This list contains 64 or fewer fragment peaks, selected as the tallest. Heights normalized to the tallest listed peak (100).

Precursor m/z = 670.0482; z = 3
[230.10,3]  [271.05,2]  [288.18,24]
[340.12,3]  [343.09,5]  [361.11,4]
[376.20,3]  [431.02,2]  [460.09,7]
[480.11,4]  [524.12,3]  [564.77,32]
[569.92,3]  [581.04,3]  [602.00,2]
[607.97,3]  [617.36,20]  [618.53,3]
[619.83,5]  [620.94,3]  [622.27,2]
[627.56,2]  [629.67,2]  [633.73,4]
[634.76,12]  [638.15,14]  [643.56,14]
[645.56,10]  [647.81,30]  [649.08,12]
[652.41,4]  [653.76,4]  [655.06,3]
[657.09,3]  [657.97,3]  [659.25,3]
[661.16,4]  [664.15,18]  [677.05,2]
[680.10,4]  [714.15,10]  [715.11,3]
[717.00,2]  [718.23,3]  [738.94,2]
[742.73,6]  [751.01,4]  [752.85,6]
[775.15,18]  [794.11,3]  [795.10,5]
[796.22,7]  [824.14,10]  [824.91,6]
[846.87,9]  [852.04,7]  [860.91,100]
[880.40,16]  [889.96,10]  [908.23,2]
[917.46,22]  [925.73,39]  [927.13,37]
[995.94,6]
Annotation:
- 288.18: y2
- 617.36: y5
- 564.77: y8++
- 361.11: b1
- 524.12: b2
- 880.40: b6
- 647.81: b8++
- 860.91: b12++
- 917.46: b13++
- 714.15: y6 or y11++
- 664.15: precursor-H2O+++
- 618.53: y5 isotope
Candidates, best first:
1. [TMT6plex]-MYGVAEGK[TMT6plex]PLSELR (confidence 0.99)
Mods: a TMT 6/10/11-plex tag on the N-terminus and a TMT 6/10/11-plex tag on K8 | Calculated mass: 2007.1229 Da | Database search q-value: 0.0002 | Protein: Fructose-2,6-bisphosphatase TIGAR (Tigar, Q8BZA9) | Organism: Mus musculus

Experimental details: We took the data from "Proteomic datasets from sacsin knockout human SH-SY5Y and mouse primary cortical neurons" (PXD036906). Sample species: Mus musculus. For digestion, trypsin was used. Fragmentation type: CID. Expect fragment mass errors of up to 0.5 m/z.